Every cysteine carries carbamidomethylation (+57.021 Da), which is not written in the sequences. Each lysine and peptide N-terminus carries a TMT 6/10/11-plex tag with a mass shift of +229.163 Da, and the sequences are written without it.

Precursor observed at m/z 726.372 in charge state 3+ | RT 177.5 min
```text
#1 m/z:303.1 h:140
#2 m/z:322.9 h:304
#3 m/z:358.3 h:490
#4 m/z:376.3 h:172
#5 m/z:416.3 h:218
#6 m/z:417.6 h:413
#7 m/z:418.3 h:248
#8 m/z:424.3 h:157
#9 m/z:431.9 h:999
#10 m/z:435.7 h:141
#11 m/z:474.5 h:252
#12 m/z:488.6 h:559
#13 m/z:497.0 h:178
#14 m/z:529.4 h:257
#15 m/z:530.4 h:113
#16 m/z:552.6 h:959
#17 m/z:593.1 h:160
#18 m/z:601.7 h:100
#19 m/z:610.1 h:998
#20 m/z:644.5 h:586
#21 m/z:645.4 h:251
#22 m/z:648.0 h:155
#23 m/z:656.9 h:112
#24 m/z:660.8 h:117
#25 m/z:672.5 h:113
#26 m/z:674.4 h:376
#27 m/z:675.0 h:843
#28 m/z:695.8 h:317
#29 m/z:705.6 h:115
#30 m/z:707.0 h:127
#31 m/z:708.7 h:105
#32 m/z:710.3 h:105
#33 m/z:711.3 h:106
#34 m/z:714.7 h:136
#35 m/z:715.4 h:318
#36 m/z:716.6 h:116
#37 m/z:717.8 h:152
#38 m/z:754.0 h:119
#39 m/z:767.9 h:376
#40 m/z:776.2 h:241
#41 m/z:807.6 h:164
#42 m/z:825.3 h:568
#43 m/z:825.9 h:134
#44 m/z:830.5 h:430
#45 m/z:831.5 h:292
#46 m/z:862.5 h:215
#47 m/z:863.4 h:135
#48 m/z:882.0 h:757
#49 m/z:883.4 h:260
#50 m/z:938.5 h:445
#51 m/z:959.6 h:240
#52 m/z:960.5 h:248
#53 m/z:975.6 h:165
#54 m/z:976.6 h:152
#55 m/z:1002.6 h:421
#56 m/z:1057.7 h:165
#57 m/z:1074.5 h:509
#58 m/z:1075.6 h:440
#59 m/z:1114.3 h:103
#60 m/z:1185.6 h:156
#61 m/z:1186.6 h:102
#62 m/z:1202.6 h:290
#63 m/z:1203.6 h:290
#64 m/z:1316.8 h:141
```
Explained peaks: 303.1 [y2], 322.9 [b4^2 or y5^2], 358.3 [b5^2], 416.3 [y3], 424.3 [b2], 431.9 [b6^2], 488.6 [b7^2], 529.4 [y4], 530.4 [y4+i], 552.6 [b8^2], 610.1 [b9^2], 644.5 [y5], 645.4 [y5+i], 674.4 [b10^2], 715.4 [b5], 716.6 [b5+i], 825.3 [b12^2], 830.5 [y6], 831.5 [y6+i], 862.5 [b6], 863.4 [b6+i], 938.5 [b14^2], 959.6 [y7], 975.6 [b7], 1074.5 [y8], 1075.6 [y8+i], 1185.6 [y9-17], 1186.6 [y9-17+i], 1202.6 [y9]
Top hit: GHYGAFLQDEWDLLQR (confidence 0.99)
Explained intensity: 58%; Bond coverage: 11 of 15; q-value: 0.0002; Species: Homo sapiens

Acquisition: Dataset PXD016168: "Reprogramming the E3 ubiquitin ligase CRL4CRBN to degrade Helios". Sample from Homo sapiens. The sample: run type: fraction series; strain: Jurkat; material: cells; health: T-cell acute lymphoblastic leukemia cell line; time: 4 hours; tmt channels: vehicle (DMSO) x3, ALV1 1 µM, ALV2 1 µM; fraction: 24. The digesting enzyme was trypsin. Mass spectrometer: Orbitrap Fusion Lumos. Fragmentation method: CID. Fragments were measured at unit resolution, so match them within 0.5 m/z.